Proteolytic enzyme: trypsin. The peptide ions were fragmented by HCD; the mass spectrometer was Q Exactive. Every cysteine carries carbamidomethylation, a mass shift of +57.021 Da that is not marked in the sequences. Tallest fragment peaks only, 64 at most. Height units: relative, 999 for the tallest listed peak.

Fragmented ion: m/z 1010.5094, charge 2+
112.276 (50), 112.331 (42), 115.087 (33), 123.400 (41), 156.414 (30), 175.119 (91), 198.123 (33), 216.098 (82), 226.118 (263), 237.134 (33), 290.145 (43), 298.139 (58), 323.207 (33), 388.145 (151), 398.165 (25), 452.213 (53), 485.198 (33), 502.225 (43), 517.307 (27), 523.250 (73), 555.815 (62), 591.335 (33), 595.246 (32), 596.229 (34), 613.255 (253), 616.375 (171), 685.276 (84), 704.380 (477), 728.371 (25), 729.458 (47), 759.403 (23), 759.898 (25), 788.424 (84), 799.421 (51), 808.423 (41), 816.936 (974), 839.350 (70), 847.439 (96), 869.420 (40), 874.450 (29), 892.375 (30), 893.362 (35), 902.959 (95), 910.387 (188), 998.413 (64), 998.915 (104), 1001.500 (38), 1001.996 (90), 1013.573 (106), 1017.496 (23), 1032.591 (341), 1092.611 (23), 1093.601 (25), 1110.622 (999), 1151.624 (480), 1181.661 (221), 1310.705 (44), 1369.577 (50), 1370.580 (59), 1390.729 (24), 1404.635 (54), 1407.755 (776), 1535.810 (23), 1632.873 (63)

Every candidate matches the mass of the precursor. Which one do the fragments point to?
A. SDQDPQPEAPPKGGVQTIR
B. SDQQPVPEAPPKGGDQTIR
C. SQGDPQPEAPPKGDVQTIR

The answer is C. b and y ion matches: 4 for A, 2 for B and 24 for C.

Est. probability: 99%
What each peak is: y1 = 175.119, int(PQ-CO) = 198.123, b2 = 216.098, int(PQ) = 226.118, int(PEA) = 298.139, int(PPK) = 323.207, b4 = 388.145, int(QGDP) = 398.165, int(PQPE) = 452.213, b5 = 485.198, y4 = 517.307, int(PQPEA) = 523.250, y10++ = 555.815, y11++ = 591.335, b6-H2O = 595.246, b6-NH3 = 596.229, b6 = 613.255, y5 = 616.375, y13++ = 704.380, y14-H2O++ = 759.403, y14-NH3++ = 759.898, y7 = 788.424, y15-NH3++ = 808.423, y15++ = 816.936, b8 = 839.350, y16++ = 874.450, b9-H2O = 892.375, b9-NH3 = 893.362, y17++ = 902.959, b9 = 910.387, parent-H2O++ = 1001.500, parent-NH3++ = 1001.996, y9 = 1013.573, y10-H2O = 1092.611, y10-NH3 = 1093.601, y10 = 1110.622, y11 = 1181.661, y12 = 1310.705, y13-NH3 = 1390.729, b14 = 1404.635, y13 = 1407.755, y14 = 1535.810, y15 = 1632.873